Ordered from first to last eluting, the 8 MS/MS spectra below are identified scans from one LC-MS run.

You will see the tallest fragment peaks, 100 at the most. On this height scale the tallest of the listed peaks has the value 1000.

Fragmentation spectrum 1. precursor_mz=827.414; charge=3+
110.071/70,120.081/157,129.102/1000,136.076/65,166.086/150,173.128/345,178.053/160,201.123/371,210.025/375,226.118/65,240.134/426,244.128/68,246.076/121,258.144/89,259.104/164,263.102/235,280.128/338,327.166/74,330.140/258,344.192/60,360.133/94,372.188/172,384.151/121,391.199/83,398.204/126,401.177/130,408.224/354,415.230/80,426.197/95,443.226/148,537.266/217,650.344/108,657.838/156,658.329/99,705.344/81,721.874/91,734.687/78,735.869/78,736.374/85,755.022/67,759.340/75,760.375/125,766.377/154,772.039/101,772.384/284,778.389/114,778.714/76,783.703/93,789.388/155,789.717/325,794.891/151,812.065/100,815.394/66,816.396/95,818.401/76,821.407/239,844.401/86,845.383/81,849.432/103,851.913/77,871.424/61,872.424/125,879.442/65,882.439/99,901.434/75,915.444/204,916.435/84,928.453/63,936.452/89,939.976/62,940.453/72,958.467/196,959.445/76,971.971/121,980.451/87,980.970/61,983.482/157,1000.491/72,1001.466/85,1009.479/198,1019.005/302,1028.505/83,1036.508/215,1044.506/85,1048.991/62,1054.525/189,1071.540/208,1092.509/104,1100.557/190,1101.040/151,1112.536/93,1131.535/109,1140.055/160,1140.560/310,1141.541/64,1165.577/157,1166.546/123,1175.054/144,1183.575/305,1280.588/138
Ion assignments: y1 = 166.086; y2 = 280.128; y3 = 408.224; y4 = 537.266; y5 = 650.344; y7 = 849.432; y8 = 1009.479; y10 = 1165.577; y11 = 1280.588; y14 2+ = 818.401; y16 2+ = 939.976; y17 2+ = 983.482; y18 2+ = 1019.005; y19 2+ = 1054.525; y21 2+ = 1140.055; y21 3+ = 760.375; y22 2+ = 1183.575; y22 3+ = 789.388; b2 = 201.123; b3 = 258.144; b4 = 372.188; b5 = 443.226; b9 = 844.401; b10 = 958.467; b11 = 1071.540; b13 2+ = 657.838; b15 2+ = 735.869; b18 2+ = 915.444; b19 2+ = 971.971; b20 2+ = 1036.508; b21 2+ = 1100.557; y2-NH3 = 263.102; y3-NH3 = 391.199; y21-NH3 2+ = 1131.535; y22-NH3 2+ = 1175.054; b3-H2O = 240.134; b5-NH3 = 426.197; b10-H2O = 940.453; a2 = 173.128; a4 = 344.192; a5 = 415.230; parent-NH3 3+ = 821.407; int. DK = 244.128; int. SGN = 259.104; int. SGNA = 330.140; int. C[+57.0215]AQ = 360.133; imm. F = 120.081; b15 2+ M+1 = 736.374; y22 3+ M+1 = 789.717; y21 2+ M+1 = 1140.560
Top hit: ISGNAASDKNIKDGVC[+57.0215]AQIEKNF via the M+1 peak, 99%

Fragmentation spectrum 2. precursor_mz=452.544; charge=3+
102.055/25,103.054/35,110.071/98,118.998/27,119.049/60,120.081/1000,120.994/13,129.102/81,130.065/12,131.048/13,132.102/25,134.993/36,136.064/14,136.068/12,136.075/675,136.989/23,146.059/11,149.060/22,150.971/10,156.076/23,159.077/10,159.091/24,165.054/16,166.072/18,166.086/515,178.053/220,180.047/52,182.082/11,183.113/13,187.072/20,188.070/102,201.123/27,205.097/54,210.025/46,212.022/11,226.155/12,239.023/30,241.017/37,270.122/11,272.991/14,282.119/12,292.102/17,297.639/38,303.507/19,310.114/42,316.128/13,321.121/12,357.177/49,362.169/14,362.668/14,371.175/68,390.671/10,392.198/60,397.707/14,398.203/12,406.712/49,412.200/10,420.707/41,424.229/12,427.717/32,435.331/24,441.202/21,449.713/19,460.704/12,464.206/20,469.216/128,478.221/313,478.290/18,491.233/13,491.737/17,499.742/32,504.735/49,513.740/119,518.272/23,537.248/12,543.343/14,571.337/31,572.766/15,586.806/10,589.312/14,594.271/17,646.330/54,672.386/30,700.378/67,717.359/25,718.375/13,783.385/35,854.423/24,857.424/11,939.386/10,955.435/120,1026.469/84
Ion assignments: y1 = 166.086; b3 = 310.114; b5 = 594.271; b5 2+ = 297.639; b6 2+ = 371.175; b7 2+ = 420.707; b8 = 955.435; b8 2+ = 478.221; b9 = 1026.469; b9 2+ = 513.740; b3-H2O = 292.102; b6-H2O 2+ = 362.169; b8-H2O 2+ = 469.216; b9-H2O 2+ = 504.735; a3 = 282.119; int. DA-CO = 159.077; int. DA = 187.072; int. RFVD = 518.272; int. DHQR = 537.248; imm. H = 110.071; imm. F = 120.081; imm. Y = 136.075; b6-H2O 2+ M+1 = 362.668
Top hit: GDHQRFVDAYF via the M+1 peak, 99%

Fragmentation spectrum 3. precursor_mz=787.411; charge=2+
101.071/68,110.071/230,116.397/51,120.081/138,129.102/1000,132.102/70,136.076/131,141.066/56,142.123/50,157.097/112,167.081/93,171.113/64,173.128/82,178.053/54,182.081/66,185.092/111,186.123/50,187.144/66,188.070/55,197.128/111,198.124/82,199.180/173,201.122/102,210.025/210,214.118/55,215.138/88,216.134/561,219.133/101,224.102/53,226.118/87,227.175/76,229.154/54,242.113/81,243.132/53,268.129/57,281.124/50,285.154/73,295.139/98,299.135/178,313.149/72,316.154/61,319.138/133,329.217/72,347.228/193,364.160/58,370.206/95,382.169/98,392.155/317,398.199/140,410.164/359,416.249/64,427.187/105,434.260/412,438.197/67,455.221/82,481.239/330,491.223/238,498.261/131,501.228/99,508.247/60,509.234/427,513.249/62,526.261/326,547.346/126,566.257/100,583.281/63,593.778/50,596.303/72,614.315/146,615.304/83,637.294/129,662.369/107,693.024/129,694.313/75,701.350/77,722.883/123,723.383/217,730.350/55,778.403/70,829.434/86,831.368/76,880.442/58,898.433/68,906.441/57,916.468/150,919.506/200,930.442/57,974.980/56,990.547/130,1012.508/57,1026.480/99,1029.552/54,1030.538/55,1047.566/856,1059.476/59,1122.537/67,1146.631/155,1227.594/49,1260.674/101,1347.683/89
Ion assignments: y1 = 132.102; y2 = 219.133; y3 = 347.228; y4 = 434.260; y5 = 547.346; y6 = 662.369; y9 = 919.506; y10 = 990.547; y11 = 1047.566; y12 = 1146.631; y13 = 1260.674; y15 2+ = 722.883; b3 = 226.118; b4 = 313.149; b5 = 427.187; b6 = 526.261; b7 = 583.281; b12 = 1026.480; y2-H2O = 201.122; y3-H2O = 329.217; y4-H2O = 416.249; y11-H2O = 1029.552; y11-NH3 = 1030.538; b4-H2O = 295.139; b5-NH3 = 410.164; b6-H2O = 508.247; b6-NH3 = 509.234; b7-NH3 = 566.257; b8-NH3 = 637.294; b9-NH3 = 694.313; b13-NH3 = 1122.537; a2 = 101.071; a3 = 198.124; a4 = 285.154; a6 = 498.261; parent-NH3 2+ = 778.403; int. GPS-H2O = 224.102; int. GPS = 242.113; int. PSN-H2O = 281.124; int. PSN = 299.135; int. PSNV = 398.199; int. PSNVG = 455.221; y15 2+ M+1 = 723.383
Top hit: AGPSNVGAGSLDISKSL via the M+1 peak, 90%

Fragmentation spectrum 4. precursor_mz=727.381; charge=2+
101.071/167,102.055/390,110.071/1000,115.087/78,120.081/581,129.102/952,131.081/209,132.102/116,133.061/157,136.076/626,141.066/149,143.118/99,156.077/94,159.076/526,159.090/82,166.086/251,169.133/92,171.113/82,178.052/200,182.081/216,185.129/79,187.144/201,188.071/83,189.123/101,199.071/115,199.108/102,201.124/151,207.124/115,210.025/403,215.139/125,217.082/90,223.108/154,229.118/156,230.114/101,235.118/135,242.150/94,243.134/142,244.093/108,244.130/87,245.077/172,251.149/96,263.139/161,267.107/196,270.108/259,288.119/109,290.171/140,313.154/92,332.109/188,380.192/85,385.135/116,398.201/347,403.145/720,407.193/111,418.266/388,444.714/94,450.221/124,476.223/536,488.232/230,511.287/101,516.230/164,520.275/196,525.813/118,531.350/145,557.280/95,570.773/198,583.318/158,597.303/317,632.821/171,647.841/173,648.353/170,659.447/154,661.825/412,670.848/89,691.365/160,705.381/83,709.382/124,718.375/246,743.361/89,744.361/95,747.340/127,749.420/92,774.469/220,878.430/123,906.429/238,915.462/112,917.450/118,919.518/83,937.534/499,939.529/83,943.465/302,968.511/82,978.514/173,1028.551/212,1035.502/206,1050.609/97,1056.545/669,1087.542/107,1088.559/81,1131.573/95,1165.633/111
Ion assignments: y1 = 132.102; y2 = 189.123; y3 = 290.171; y4 = 418.266; y5 = 531.350; y6 = 659.447; y7 = 774.469; y8 = 937.534; y9 = 1050.609; y9 2+ = 525.813; y10 = 1165.633; y11 2+ = 647.841; y12 2+ = 691.365; b2 = 159.076; b3 = 288.119; b4 = 403.145; b5 = 516.230; b9 = 1035.502; b11 2+ = 632.821; y2-H2O = 171.113; y8-H2O = 919.518; b2-H2O = 141.066; b3-H2O = 270.108; b4-H2O = 385.135; a2 = 131.081; a5 = 488.232; parent-NH3 2+ = 718.375; int. SED = 332.109; int. YDK = 407.193; int. IYDK = 520.275; imm. E = 102.055; imm. Y = 136.076
Top hit: ASEDIYDKIKTGL via the M+1 peak, 99%

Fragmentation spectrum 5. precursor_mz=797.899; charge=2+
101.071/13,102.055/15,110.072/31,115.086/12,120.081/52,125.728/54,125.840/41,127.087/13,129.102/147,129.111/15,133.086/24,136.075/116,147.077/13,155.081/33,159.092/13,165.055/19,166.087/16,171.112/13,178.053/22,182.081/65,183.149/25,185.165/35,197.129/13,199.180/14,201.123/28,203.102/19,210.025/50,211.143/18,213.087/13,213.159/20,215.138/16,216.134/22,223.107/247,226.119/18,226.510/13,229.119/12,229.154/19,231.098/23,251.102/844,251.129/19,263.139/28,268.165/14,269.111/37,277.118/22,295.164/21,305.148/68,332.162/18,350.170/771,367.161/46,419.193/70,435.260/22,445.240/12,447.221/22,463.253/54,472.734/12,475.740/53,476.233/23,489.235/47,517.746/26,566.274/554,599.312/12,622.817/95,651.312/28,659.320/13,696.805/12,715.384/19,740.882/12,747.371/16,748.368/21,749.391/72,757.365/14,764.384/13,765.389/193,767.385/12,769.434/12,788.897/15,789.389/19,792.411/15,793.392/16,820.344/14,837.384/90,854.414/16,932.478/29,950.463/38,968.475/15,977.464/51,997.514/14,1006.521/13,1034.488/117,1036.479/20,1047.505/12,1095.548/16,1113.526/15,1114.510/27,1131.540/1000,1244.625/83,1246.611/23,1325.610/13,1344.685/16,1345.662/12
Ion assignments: y1 = 182.081; y2 = 295.164; y6 = 765.389; y8 = 977.464; y8 2+ = 489.235; y9 = 1034.488; y9 2+ = 517.746; y10 = 1131.540; y10 2+ = 566.274; y11 = 1244.625; y11 2+ = 622.817; b2 = 251.102; b3 = 350.170; b4 = 463.253; y6-H2O = 747.371; y6-NH3 = 748.368; y10-H2O = 1113.526; y10-NH3 = 1114.510; b3-H2O = 332.162; b4-H2O = 445.240; b6-H2O = 599.312; b10-H2O = 1095.548; a2 = 223.107; a4 = 435.260; int. PG-CO = 127.087; int. PG = 155.081; int. LP-CO = 183.149; int. VL-CO = 185.165; int. DL-CO = 201.123; int. LP = 211.143; int. PD = 213.087; int. VL = 213.159; int. DL = 229.119; int. YV = 263.139; int. LPG = 268.165; int. PGPD = 367.161; imm. Q = 101.071; imm. Y = 136.075
Top hit: SYVLPGPDQRADLY via the M+1 peak, 99%

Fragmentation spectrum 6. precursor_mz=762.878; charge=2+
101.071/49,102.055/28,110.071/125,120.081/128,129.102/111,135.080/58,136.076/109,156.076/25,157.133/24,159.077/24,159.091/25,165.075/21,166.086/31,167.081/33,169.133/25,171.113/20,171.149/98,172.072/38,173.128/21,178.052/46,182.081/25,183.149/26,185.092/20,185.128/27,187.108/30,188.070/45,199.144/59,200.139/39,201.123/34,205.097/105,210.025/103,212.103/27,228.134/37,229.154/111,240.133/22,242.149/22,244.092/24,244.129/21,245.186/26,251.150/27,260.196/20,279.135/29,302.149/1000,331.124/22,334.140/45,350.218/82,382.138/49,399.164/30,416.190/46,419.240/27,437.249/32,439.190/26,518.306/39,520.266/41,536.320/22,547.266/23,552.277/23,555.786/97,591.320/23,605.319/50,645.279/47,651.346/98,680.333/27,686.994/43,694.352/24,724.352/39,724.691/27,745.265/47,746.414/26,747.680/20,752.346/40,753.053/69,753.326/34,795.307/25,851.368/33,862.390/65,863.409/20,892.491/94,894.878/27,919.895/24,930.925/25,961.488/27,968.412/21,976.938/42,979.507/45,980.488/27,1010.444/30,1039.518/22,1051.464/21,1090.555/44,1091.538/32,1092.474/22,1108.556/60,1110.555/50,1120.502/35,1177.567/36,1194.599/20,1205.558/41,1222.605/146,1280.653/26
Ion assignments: y1 = 205.097; y2 = 302.149; y3 = 416.190; b3 = 350.218; b4 = 437.249; b5 = 536.320; b6 = 651.346; b8 = 892.491; b9 = 979.507; b10 = 1108.556; b11 = 1222.605; y3-NH3 = 399.164; b4-H2O = 419.240; b5-H2O = 518.306; b7-H2O = 746.414; b10-H2O = 1090.555; b10-NH3 = 1091.538; b11-NH3 = 1205.558; int. SV = 187.108; int. NP = 212.103; int. LQ = 242.149; int. EN = 244.092; int. LH = 251.150; int. SEN = 331.124; int. HSVD = 439.190; imm. Q = 101.071; imm. E = 102.055; imm. H = 110.071; imm. W = 159.091
Top hit: VLHSVDLQSENPW via the M+1 peak, 99%

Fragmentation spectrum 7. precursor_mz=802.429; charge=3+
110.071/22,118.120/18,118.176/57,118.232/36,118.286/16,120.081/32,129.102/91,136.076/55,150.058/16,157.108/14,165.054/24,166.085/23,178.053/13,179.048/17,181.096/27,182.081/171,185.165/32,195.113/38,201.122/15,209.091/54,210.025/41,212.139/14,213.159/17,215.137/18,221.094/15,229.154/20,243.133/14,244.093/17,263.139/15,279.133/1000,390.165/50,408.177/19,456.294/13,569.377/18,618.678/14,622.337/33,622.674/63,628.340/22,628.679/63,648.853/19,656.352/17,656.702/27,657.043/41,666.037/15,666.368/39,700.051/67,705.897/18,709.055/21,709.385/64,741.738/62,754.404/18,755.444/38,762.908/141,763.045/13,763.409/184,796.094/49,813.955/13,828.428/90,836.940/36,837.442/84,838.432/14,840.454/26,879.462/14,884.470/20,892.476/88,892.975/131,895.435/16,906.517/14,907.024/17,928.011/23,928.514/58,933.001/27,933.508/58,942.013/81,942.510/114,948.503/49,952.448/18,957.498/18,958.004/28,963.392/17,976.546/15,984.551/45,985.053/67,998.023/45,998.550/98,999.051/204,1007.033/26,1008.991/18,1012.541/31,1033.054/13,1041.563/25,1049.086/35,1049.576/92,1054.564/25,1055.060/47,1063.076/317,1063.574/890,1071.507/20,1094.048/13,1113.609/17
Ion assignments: y1 = 182.081; y2 = 279.133; y3 = 408.177; y7 = 879.462; b4 = 456.294; b5 = 569.377; b7 = 755.444; b9 = 1012.541; b11 2+ = 648.853; b13 2+ = 762.908; b14 2+ = 828.428; b15 2+ = 892.476; b16 2+ = 942.013; b17 2+ = 998.550; b18 2+ = 1063.076; y3-H2O = 390.165; b16-H2O 2+ = 933.001; b18-NH3 2+ = 1054.564; a9 = 984.551; imm. Y = 136.076; b13 2+ M+1 = 763.409; b15 2+ M+1 = 892.975; b16-H2O 2+ M+1 = 933.508; b16 2+ M+1 = 942.510; b17 2+ M+1 = 999.051; b18-NH3 2+ M+1 = 1055.060; b18 2+ M+1 = 1063.574
Top hit: RTVVIGEQEQRIDMKVIEPY via the M+2 peak, 99%

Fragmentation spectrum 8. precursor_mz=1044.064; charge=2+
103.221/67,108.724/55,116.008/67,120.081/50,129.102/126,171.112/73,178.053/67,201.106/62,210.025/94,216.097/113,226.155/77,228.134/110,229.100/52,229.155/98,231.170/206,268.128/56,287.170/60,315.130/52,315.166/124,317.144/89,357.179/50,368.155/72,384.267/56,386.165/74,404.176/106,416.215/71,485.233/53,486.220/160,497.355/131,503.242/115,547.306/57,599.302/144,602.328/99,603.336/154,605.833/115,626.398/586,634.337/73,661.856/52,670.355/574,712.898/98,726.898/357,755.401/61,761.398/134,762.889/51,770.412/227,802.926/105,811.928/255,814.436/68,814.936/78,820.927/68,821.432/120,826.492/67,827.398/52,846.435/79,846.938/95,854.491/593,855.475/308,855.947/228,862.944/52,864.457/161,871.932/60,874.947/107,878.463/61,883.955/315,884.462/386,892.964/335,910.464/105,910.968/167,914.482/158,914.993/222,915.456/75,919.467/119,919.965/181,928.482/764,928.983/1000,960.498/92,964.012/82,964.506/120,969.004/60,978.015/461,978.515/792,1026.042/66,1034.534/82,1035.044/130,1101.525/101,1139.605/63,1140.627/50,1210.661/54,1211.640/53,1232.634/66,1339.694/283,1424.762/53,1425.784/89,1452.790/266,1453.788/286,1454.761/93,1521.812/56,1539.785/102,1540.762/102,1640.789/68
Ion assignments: y2 = 231.170; y6 = 547.306; y7 = 634.337; y13 = 1232.634; b3 = 384.267; b4 = 497.355; b5 = 626.398; b7 = 854.491; b11 = 1210.661; b11 2+ = 605.833; b12 = 1339.694; b12 2+ = 670.355; b13 = 1452.790; b13 2+ = 726.898; b14 2+ = 770.412; b16 2+ = 864.457; b17 2+ = 892.964; b18 2+ = 928.482; b19 2+ = 978.015; b14-H2O = 1521.812; b15-H2O 2+ = 811.928; b16-NH3 2+ = 855.947; b17-H2O 2+ = 883.955; b18-H2O 2+ = 919.467; b18-NH3 2+ = 919.965; b19-H2O 2+ = 969.004; a7 = 826.492; parent-NH3 2+ = 1035.044; int. AV = 171.112; int. PM-CO = 201.106; int. SGA = 216.097; int. GAV = 228.134; int. PM = 229.100; int. SGAV = 315.166; int. TSGA = 317.144; int. PSTA = 357.179; int. PSTAE = 486.220; int. PSTAEI = 599.302; b17-H2O 2+ M+1 = 884.462; b18 2+ M+1 = 928.983; b19 2+ M+1 = 978.515; b13 M+1 = 1453.788
Top hit: RKVLEPMPSTAEISTSGAVL via the M+1 peak, 99%

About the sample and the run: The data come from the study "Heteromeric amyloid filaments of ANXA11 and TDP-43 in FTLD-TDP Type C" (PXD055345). The sample material stems from Homo sapiens. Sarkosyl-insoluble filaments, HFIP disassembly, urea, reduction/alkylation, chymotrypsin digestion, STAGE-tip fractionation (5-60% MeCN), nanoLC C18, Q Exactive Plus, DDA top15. Sample details: material: prefrontal cortex, sarkosyl-insoluble filament extract; clinical group: FTLD-TDP type C; extract: sarkosyl-insoluble, chymotrypsin digest; fraction: 4. The digestion used chymotrypsin. The mass spectrometer used was Q Exactive Plus, with HCD as the fragmentation method.